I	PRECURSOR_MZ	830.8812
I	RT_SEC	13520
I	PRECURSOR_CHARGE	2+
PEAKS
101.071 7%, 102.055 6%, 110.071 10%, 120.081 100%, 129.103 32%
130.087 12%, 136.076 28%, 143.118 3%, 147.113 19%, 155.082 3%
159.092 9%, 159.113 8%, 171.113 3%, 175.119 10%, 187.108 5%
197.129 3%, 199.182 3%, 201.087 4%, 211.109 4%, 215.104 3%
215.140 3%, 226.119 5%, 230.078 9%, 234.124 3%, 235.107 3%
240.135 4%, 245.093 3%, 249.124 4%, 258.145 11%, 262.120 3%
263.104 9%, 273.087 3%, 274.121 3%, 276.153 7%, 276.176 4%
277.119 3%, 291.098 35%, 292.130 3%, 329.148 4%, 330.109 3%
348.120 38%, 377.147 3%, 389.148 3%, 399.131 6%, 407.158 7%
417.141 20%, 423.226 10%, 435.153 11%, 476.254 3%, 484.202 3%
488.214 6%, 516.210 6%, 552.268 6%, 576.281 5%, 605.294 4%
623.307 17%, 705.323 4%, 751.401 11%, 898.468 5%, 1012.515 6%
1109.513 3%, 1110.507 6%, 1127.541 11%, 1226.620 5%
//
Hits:
- [+27.9949]-DFGSVDNFKAEFEK | 0.85
- anything else | 0.15
Calculated mass: 1659.7417 Da
Bonds covered: 12 of 13
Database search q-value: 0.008
Observed mass: 1659.748 Da
Order not shown by the fragments: D1-F2
Fragment annotation: imm(E) (102.055) | imm(F) (120.081) | y1-H2O (129.103) | y1-NH3 (130.087) | y1 (147.113) | internal SV-CO (159.113) | internal SV (187.108) | internal AE (201.087) | internal VD (215.104) | internal DN (230.078) | internal NF-CO (234.124) | internal EF-CO (249.124) | y2-H2O (258.145) | internal NF (262.120) | a2 (263.104) | b2-H2O (273.087) | internal FGS-H2O (274.121) | y2 (276.153) | internal EF (277.119) | b2 (291.098) | internal FGS (292.130) | internal VDN (329.148) | b3-H2O (330.109) | b3 (348.120) | internal DNF (377.147) | a4 (407.158) | b4-H2O (417.141) | y3 (423.226) | b4 (435.153) | internal FKAE (476.254) | b5-H2O (516.210) | y4 (552.268) | y5-H2O (605.294) | y5 (623.307) | y6 (751.401) | y7 (898.468) | y8 (1012.515) | y9-NH3 (1110.507) | y9 (1127.541) | y10 (1226.620)

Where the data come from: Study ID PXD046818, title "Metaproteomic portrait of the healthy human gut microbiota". Re-analysis of ten public label-free fecal metaproteomics datasets from healthy adults across several countries, aiming to define core and variable gut microbial functions and taxon contributions to metabolic pathways. Results are rank-based or averaged across datasets because preparation and analytical methods differ. Conditions of this sample: organism: human gut metagenome; material: feces; clinical group: healthy. For digestion, trypsin was used. Fragment spectra were generated by HCD and measured on orbitrap.